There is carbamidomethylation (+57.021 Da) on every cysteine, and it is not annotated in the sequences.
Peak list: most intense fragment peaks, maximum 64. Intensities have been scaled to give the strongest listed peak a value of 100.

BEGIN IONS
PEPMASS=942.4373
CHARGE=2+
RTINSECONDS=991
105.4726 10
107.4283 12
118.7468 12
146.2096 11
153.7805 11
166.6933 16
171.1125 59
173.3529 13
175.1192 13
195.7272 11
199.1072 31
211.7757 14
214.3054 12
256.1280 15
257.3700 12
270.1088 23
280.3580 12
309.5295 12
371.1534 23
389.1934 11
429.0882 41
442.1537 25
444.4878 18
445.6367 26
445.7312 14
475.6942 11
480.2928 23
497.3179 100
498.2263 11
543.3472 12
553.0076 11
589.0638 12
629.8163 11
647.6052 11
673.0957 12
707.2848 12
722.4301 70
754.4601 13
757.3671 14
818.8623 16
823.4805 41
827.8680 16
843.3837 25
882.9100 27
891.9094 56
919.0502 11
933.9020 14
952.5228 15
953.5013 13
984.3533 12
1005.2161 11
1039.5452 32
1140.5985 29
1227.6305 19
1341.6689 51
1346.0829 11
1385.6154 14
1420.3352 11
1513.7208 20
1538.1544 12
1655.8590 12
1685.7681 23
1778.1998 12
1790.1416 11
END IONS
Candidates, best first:
1. TPGN[+0.9840]GDGGSTSETPQPPRK, very high
Molecular formula: C76H122N24O32; Intensity explained: 56%; Bonds covered: 12 of 18; Source protein: Mortality factor 4-like protein 1 (MORF4L1, Q9UBU8); Protein positions: 156-174; Taxon: Homo sapiens; Precursor neutral mass: 1882.860 Da; Order taken from the database: G5-D6, P14-Q15, P16-K19
Identified fragments: y4 = 497.3179, y6 = 722.4301, y7 = 823.4805, y8 = 952.5228, y9 = 1039.5452, y10 = 1140.5985, y11 = 1227.6305, y13 = 1341.6689, y15 = 1513.7208, y15²⁺ = 757.3671, y17 = 1685.7681, y17²⁺ = 843.3837, y18²⁺ = 891.9094, b2 = 199.1072, b3 = 256.1280, b4 = 371.1534, y4-NH3 = 480.2928, y18-H2O²⁺ = 882.9100, a2 = 171.1125, int PGN[+0.9840] = 270.1088, int PGN[+0.9840]GD = 442.1537

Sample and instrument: Sample source (organism): Homo sapiens. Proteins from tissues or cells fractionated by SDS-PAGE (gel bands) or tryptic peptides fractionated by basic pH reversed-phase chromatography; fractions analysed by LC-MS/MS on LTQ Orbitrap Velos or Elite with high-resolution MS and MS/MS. Sample conditions: clinical group: histologically normal; time: fetal; material: brain; extract: SDS-PAGE gel protein fractionation; method: gel fractionation, LTQ Orbitrap Velos; fraction: 19. Proteins were subjected to digestion with trypsin. Fragmentation by HCD.